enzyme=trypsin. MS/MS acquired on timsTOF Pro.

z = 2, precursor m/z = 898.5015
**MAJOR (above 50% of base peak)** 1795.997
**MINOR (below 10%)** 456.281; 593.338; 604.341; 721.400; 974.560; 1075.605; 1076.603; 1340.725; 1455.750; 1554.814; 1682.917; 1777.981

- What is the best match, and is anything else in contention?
  LKVDHQTGSLIITNTR (0.99)

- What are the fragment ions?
  - precursor, 1796.00
- y14, 1554.81
- y12, 1340.73
- y13, 1455.75
- b6, 721.40
- y9, 974.56
- b5, 593.34
- y15, 1682.92
- b4, 456.28
- y5, 604.34
- y10, 1075.61
- y10 iso1, 1076.60

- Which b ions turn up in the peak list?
  b4, b5 and b6.